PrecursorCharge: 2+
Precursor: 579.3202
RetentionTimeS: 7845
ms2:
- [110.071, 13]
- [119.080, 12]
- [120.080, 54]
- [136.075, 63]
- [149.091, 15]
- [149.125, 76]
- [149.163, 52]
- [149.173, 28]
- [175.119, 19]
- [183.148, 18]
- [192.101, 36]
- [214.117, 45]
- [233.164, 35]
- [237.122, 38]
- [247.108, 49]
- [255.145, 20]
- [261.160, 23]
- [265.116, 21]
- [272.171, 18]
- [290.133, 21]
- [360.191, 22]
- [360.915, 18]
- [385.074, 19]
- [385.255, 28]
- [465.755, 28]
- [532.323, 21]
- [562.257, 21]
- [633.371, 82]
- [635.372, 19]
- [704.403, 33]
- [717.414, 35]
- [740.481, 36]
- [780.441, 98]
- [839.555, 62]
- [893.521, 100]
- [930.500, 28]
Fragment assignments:
893.521,y7
780.441,y6
633.371,y5
136.075,Y immonium
120.080,F immonium
247.108,b2-H2O
237.122,a2
233.164,internal-LF-CO
385.255,y3
261.160,internal-LF
360.191,b3-H2O
532.323,y4
265.116,b2
255.145,y2-NH3
175.119,y1
272.171,y2
Putative peptide: YTLFTFLPR
Chance of being right: 0.99
Mods: none
Chemical formula: C58H84N12O13
Monoisotopic mass: 1156.6281 Da
Matched intensity: 53%
Cleavages seen: 7 of 8
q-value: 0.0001
Protein: Phospholipid-transporting ATPase VB (ATP10B, O94823)
Species: Homo sapiens
Order not shown by the fragments: Y1-T2

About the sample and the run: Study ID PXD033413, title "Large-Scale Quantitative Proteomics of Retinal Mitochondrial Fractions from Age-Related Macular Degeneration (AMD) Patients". Taxon: Homo sapiens. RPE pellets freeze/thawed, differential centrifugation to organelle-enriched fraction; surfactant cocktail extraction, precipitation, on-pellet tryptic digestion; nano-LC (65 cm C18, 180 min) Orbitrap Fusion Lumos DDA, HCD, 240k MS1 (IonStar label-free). Sample details: material: retinal pigment epithelium, organelle-enriched fraction; clinical group: no AMD (Minnesota Grading System stage 1). The protein sample was treated with trypsin for digestion. Which instrument? Orbitrap Fusion Lumos.